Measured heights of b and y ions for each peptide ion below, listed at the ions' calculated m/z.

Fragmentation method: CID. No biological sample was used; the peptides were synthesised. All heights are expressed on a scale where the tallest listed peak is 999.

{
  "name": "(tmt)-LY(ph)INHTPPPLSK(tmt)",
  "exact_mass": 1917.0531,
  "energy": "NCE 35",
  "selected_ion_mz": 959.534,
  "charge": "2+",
  "mass_to_charge": [343.254,376.276,463.308,574.789,576.392,586.284,610.353,623.315,666.896,671.842,673.445,699.368,770.497,771.900,788.410,813.411,867.550,950.470,968.598,1051.517,1105.657,1148.570,1219.700,1332.784,1455.760,1542.792],
  "ab": [50,380,30,20,10,90,10,20,10,60,110,20,110,20,80,120,869,999,70,120,30,20,40,10,30,80],
  "assignment": ["b1","y1","y2","b7(2+)","y3","b2","y9(2+)","b8(2+)","y10(2+)","b9(2+)","y4","b3","y5","b11(2+)","y11(2+)","b4","y6","b5","y7","b6","y8","b7","y9","y10","b10","b11"]
}

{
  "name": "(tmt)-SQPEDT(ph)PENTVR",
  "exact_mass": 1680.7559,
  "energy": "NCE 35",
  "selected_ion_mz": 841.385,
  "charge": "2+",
  "mass_to_charge": [274.187,317.202,375.235,445.261,489.278,570.732,618.321,671.356,683.288,715.373,786.383,896.387,967.397,1011.414,1140.457,1193.492,1237.510,1307.535,1507.651],
  "ab": [10,30,30,130,120,10,20,80,10,999,420,60,30,20,30,50,80,10,10],
  "assignment": ["y2","b1","y3","b2","y4","y9(2+)","y5","b4","y11(2+)","y6","b5","y7","b6","y8","y9","b8","y10","b9","b11"]
}

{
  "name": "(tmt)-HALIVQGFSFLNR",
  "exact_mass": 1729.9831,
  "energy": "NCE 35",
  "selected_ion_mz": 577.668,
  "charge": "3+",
  "mass_to_charge": [175.119,275.161,276.179,289.162,318.677,332.721,367.229,382.255,392.211,402.246,420.722,438.266,446.284,474.795,484.751,534.285,548.329,549.314,551.350,590.827,591.845,636.346,647.369,664.434,665.379,682.888,721.922,763.503,778.943,783.415,840.436,891.561,948.583,968.495,1067.563],
  "ab": [100,10,60,90,90,380,60,330,40,160,70,40,889,529,240,569,380,799,350,180,230,370,60,829,380,60,480,290,999,230,619,60,50,190,20],
  "assignment": ["y1","y4(2+)","b3(2+)","y2","y5(2+)","b4(2+)","b1","b5(2+)","y6(2+)","y3","y7(2+)","b2","b6(2+)","b7(2+)","y8(2+)","y9(2+)","b8(2+)","y4","b3","y10(2+)","b9(2+)","y5","y11(2+)","b4","b10(2+)","y12(2+)","b11(2+)","b5","b12(2+)","y6","y7","b6","b7","y8","y9"]
}

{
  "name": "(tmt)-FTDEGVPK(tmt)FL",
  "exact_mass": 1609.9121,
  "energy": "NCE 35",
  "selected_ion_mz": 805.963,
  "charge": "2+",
  "mass_to_charge": [377.239,478.286,593.313,617.848,636.428,666.882,722.356,733.481,740.416,779.377,832.549,878.446,889.571,1018.613,1133.640,1234.688],
  "ab": [80,50,739,10,20,310,210,999,310,220,40,609,210,579,110,160],
  "assignment": ["b1","b2","b3","y9(2+)","y3","b8(2+)","b4","y4","b9(2+)","b5","y5","b6","y6","y7","y8","y9"]
}

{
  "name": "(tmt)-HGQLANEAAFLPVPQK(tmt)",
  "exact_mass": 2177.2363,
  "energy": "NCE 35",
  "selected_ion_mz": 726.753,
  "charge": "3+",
  "mass_to_charge": [301.197,376.276,399.258,455.800,490.262,504.334,525.780,561.299,600.371,601.387,691.375,700.456,739.901,789.435,797.508,901.991,910.592,1057.661,1121.590,1268.658,1381.743,1577.864],
  "ab": [120,20,110,50,10,20,40,200,20,360,999,20,30,270,869,10,50,20,10,20,60,10],
  "assignment": ["y3(2+)","y1","y5(2+)","y6(2+)","b7(2+)","y2","b8(2+)","b9(2+)","y9(2+)","y3","b11(2+)","y4","b12(2+)","b13(2+)","y5","b15(2+)","y6","y7","b9","b10","b11","b13"]
}

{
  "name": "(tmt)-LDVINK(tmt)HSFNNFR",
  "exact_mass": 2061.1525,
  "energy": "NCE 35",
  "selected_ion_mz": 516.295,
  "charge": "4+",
  "mass_to_charge": [175.119,322.187,343.254,349.174,392.690,426.902,436.230,455.947,458.281,461.220,464.916,502.611,504.969,535.633,542.984,550.273,557.350,571.371,573.976,580.998,630.021,639.900,670.434,697.342,753.412,784.477,802.947,860.460,921.433],
  "ab": [30,20,20,20,20,250,50,490,470,150,80,90,50,360,70,190,500,999,20,160,270,300,120,619,30,420,20,10,70],
  "assignment": ["y1","y2","b1","y5(2+)","y6(2+)","y8(3+)","y3","b8(3+)","b2","y7(2+)","y9(3+)","y10(3+)","b9(3+)","y11(3+)","b10(3+)","y4","b3","b6(2+)","y12(3+)","b11(3+)","b12(3+)","b7(2+)","b4","y5","y10(2+)","b5","y11(2+)","y12(2+)","y7"]
}

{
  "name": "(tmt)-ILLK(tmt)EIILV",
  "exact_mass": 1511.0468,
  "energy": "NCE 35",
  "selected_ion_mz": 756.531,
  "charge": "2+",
  "mass_to_charge": [343.254,456.338,463.844,528.365,569.422,584.907,586.381,641.449,697.991,943.639,1055.723,1056.723,1168.807,1169.807,1281.891],
  "ab": [40,40,40,310,30,629,10,999,679,30,10,30,20,50,10],
  "assignment": ["b1","b2","b4(2+)","b5(2+)","b3","b6(2+)","y5","b7(2+)","b8(2+)","y6","b5","y7","b6","y8","b7"]
}

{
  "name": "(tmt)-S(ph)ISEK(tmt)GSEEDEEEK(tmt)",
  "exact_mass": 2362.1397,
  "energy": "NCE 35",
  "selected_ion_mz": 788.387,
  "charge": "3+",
  "mass_to_charge": [317.684,376.276,382.205,397.169,439.719,504.240,505.318,510.253,542.296,568.761,570.807,597.285,614.323,634.361,640.788,678.844,726.327,743.366,763.404,800.879,819.417,865.400,878.430,883.938,927.454,929.922,983.997,994.443,1007.473,1083.585,1136.516,1223.548,1280.569],
  "ab": [20,260,20,90,20,20,280,20,250,10,70,30,80,270,20,180,110,480,999,509,519,150,320,130,599,110,779,170,250,20,80,90,120],
  "assignment": ["y3(2+)","y1","y4(2+)","b1","y5(2+)","y6(2+)","y2","b2","b5(2+)","y7(2+)","b6(2+)","b3","b7(2+)","y3","y9(2+)","b8(2+)","b4","b9(2+)","y4","b10(2+)","y10(2+)","b11(2+)","y5","y11(2+)","y12(2+)","b12(2+)","y13(2+)","b13(2+)","y6","b5","y7","y8","y9"]
}

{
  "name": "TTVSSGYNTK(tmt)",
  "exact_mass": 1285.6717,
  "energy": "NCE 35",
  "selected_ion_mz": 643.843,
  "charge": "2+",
  "mass_to_charge": [203.103,302.171,376.276,389.203,449.745,476.235,477.323,493.261,533.257,542.795,591.366,593.319,696.320,754.430,810.363,811.451,898.483,911.411,985.515,1084.584],
  "ab": [15,45,477,134,45,60,373,283,75,999,775,104,119,328,104,626,432,134,507,30],
  "assignment": ["b2","b3","y1","b4","y6(2+)","b5","y2","y7(2+)","b6","y8(2+)","y3","y9(2+)","b7","y4","b8","y5","y6","b9","y7","y8"]
}

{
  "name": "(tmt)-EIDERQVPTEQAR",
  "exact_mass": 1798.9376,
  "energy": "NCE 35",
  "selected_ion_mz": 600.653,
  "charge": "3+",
  "mass_to_charge": [351.182,359.213,374.215,436.737,472.297,500.767,503.257,542.797,550.301,587.324,607.318,649.351,701.358,713.872,716.366,721.373,777.902,800.426,813.420,928.485],
  "ab": [20,20,50,50,20,30,10,270,40,999,400,10,220,30,30,20,50,50,20,60],
  "assignment": ["y6(2+)","b1","y3","b5(2+)","b2","b6(2+)","y4","y9(2+)","b7(2+)","b3","y10(2+)","b9(2+)","y6","b10(2+)","b4","y12(2+)","b11(2+)","y7","b12(2+)","y8"]
}

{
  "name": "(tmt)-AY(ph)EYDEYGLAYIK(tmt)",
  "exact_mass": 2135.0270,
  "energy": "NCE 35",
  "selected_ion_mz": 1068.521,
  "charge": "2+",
  "mass_to_charge": [301.207,376.276,447.287,489.360,528.818,544.237,593.339,650.853,652.423,673.280,723.460,732.385,796.906,836.544,893.566,918.421,951.370,1056.629,1080.412,1185.672,1243.476,1300.699,1413.581,1463.762,1484.618,1592.805,1647.682,1760.766,1835.834],
  "ab": [30,949,130,390,130,140,60,70,250,190,370,40,110,430,410,180,999,350,260,749,260,270,290,140,260,80,130,380,70],
  "assignment": ["b1","y1","y6(2+)","y2","y7(2+)","b2","y8(2+)","y9(2+)","y3","b3","y4","y10(2+)","y11(2+)","y5","y6","y12(2+)","b5","y7","b6","y8","b7","y9","b9","y10","b10","y11","b11","b12","y12"]
}

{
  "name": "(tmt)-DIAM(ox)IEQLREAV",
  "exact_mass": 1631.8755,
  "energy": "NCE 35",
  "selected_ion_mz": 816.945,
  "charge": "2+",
  "mass_to_charge": [345.197,458.281,529.318,658.366,715.410,758.406,918.480],
  "ab": [999,500,500,500,999,999,500],
  "assignment": ["b1","b2","b3","b9(2+)","y6","b11(2+)","b6"]
}